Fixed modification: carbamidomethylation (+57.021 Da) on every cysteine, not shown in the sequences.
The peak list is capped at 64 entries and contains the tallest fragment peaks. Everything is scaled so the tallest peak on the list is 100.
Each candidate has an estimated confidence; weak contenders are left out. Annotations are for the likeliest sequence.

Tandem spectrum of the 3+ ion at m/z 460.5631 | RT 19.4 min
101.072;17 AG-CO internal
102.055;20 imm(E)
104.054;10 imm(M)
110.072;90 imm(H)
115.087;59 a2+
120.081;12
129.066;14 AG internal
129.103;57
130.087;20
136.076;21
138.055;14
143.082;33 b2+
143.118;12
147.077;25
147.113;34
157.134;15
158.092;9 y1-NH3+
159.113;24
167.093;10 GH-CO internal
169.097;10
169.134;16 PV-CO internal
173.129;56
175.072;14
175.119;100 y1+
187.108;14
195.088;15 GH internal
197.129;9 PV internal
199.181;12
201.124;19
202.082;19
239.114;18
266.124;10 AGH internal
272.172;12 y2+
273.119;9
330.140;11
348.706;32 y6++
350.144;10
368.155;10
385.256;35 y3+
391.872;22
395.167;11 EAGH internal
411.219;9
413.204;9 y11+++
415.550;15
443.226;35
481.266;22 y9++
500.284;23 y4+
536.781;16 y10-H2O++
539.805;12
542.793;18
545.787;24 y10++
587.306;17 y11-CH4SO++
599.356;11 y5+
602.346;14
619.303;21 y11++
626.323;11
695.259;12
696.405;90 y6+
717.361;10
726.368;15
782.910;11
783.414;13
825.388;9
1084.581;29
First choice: AAM[Oxidation]EAGHPVDLPR
Match confidence: confident, 99%
Alternative assignments: nothing close
Molecular formula: C58H94N18O19S; Calculated monoisotopic mass: 1378.6663 Da; Share of listed intensity explained: 52%; Bonds covered: 9 of 12; Protein: L-threonine dehydratase (ilvA, A0A6L9JRY6); Residues: 222-234; Measured neutral mass: 1378.667 Da; Residues whose order the peaks leave open: A5-H7

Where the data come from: The sample analysed here came from Photorhabdus laumondii. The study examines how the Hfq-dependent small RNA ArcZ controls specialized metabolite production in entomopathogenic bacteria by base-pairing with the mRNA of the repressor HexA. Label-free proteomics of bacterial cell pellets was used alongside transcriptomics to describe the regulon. Enzyme: trypsin. Acquired on Q Exactive.